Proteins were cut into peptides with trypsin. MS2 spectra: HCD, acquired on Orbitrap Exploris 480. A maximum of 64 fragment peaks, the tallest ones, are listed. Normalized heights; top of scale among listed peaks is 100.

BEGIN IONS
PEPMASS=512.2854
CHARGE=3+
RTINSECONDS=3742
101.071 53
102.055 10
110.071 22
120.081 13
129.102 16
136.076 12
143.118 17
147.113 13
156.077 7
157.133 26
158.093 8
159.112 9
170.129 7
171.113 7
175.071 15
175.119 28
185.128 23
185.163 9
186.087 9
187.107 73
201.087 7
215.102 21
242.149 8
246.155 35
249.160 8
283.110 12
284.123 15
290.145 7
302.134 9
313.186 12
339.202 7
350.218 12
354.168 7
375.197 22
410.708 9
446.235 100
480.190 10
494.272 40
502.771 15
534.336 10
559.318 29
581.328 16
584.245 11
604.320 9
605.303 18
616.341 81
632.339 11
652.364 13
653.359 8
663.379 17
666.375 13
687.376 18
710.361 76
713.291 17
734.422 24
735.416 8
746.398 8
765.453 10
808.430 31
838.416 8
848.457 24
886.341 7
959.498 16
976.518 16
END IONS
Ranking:
#1 LVHLAEANAGLAEAR - confident
Elemental formula: C66H111N21O21 | Precursor mass error: +5.2 ppm | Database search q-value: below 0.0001 | Precursor neutral mass: 1533.834 Da | Order not fixed by the main ion series: L1-H3, L4-A5
Fragment ions: imm E = 102.055 | imm H = 110.071 | y(1)-NH3+ = 158.093 | y(1)+ = 175.119 | a(2)+ = 185.163 | int(AGL) = 242.149 | y(2)+ = 246.155 | int(AGLA) = 313.186 | b(3)+ = 350.218 | y(3)+ = 375.197 | y(4)+ = 446.235 | b(5)+ = 534.336 | y(5)+ = 559.318 | y(6)+ = 616.341 | b(6)+ = 663.379 | y(7)+ = 687.376 | b(7)+ = 734.422 | b(8)+ = 848.457 | b(10)-NH3+ = 959.498 | b(10)+ = 976.518